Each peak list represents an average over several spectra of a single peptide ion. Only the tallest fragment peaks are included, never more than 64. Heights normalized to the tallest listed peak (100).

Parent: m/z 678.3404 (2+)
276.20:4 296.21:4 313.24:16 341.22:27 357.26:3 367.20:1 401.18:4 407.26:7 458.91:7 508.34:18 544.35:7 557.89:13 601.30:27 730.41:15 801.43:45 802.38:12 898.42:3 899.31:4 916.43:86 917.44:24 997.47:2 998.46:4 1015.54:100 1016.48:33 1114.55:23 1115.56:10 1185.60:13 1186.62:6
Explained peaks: 276.20 is y2; 407.26 is y3; 544.35 is y4; 601.30 is y5; 730.41 is y6; 801.43 is y7; 401.18 is y7++; 916.43 is y8; 458.91 is y8++; 1015.54 is y9; 508.34 is y9++; 1114.55 is y10; 557.89 is y10++; 1185.60 is y11; 341.22 is b4; 898.42 is y8-H2O; 899.31 is y8-NH3; 997.47 is y9-H2O; 998.46 is y9-NH3; 313.24 is a4; 802.38 is y7 isotope; 917.44 is y8 isotope; 1016.48 is y9 isotope; 1115.56 is y10 isotope; 1186.62 is y11 isotope
Rank 1: GLAVVDAEGHMTR (99%)
PTMs: none
Molecular formula: C56H94N18O19S
Monoisotopic mass: 1354.6663 Da
Matched intensity: 98%
Protein: Glutamine--fructose-6-phosphate aminotransferase [isomerizing] (glmS, P17169)
Organism: Escherichia coli

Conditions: Sampled organism(s): Escherichia coli. Tandem mass spectra were obtained by HCD. The fragment scans are low resolution (about ±0.5 m/z).